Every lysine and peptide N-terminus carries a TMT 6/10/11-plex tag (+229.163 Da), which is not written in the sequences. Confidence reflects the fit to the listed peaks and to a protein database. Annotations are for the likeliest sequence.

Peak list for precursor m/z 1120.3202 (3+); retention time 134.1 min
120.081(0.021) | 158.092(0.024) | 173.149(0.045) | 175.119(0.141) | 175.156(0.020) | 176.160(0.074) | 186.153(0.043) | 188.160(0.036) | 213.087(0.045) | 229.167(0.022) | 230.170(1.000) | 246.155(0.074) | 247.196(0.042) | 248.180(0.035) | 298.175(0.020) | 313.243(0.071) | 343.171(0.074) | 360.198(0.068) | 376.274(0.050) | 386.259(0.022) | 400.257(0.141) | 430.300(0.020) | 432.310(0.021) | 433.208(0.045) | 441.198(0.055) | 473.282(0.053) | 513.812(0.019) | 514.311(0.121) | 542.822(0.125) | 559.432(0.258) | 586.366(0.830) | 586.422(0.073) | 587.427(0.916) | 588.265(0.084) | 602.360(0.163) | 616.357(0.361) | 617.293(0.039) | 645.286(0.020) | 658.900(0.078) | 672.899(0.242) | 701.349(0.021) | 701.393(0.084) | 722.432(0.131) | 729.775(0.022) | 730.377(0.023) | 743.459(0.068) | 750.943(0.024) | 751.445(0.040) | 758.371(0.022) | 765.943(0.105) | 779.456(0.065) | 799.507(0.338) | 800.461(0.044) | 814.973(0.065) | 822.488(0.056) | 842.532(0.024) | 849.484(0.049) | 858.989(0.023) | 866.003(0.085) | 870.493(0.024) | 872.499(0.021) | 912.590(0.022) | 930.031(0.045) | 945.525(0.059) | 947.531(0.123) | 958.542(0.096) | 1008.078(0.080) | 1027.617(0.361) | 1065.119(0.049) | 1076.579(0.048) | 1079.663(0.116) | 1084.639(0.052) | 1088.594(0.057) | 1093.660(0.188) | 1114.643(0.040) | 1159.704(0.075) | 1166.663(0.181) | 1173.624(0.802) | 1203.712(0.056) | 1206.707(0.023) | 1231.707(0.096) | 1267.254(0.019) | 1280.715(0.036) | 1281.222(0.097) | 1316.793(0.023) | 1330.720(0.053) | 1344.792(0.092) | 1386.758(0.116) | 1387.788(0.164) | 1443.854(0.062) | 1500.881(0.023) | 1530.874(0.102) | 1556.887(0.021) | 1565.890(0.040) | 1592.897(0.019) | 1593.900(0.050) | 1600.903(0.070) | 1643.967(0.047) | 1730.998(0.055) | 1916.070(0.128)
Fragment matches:
  175.119 y1 +R
  246.155 y2 +A
  360.198 y3 +N
  473.282 y4 +I
  586.366 y5 +I
  701.393 y6 +D
  800.461 y7 +V
  947.531 y8 +F
  1076.579 y9 +E
  1173.624 y10 +P
  1530.874 y11 +K
  765.943 y11^2
  1643.967 y12 +L
  822.488 y12^2
  1730.998 y13 +S
  866.003 y13^2
  930.031 y15^2 +GA
  1916.070 y16 +G
  958.542 y16^2
  1008.078 y17^2 +V
  1166.663 y20^2 +GFL
  1280.715 y22^2 +ID
  1386.758 y24^2 +PD
  587.427 b1 +K
  799.507 b3 +PD
  400.257 b3^2
  912.590 b4 +I
  1027.617 b5 +D
  514.311 b5^2
  1084.639 b6 +G
  542.822 b6^2
  1231.707 b7 +F
  616.357 b7^2
  1344.792 b8 +L
  672.899 b8^2
  1443.854 b9 +V
  722.432 b9^2
  1500.881 b10 +G
  750.943 b10^2
  779.456 b11^2 +G
  814.973 b12^2 +A
  1093.660 b15^2 +SLK
  1206.707 b17^2 +PE
  158.092 y1-17
  343.171 y3-17
  849.484 b13-18^2
  559.432 a1
  1203.712 a7
  1316.793 a8
  1114.643 precursor-17^3
  213.087 int. PD
  433.208 int. IDGF
  441.198 int. PDID
  588.265 int. PEFVD
  645.286 int. PDIDGF
  701.349 int. PEFVDI
  120.081 F immonium
  230.170 cleaved tag
  751.445 b10^2 13C
  1281.222 y22^2 13C
Peptide call: KPDIDGFLVGGASLKPEFVDIINAR (confidence 0.99)
Elemental formula: C146[13C]12H255N34[15N]3O42; Calculated monoisotopic mass: 3357.9269 Da; Mass error: +3.5 ppm; Matched intensity: 82%; Bonds covered: 23 of 24; Source protein: Triosephosphate isomerase (Tpi, P29613); Precursor neutral mass: 3357.939 Da; Residues the ladder does not order: P2-D3

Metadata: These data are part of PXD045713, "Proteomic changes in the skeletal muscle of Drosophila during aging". Species: Drosophila melanogaster. Recorded for this sample: run type: fraction series; strain: w1118; material: thorax (skeletal muscle), male; mixed conditions: age 1 week and 8 weeks; fraction: 6. Peptides were generated by digestion with trypsin. Note that the data were acquired on Orbitrap Fusion with HCD fragmentation.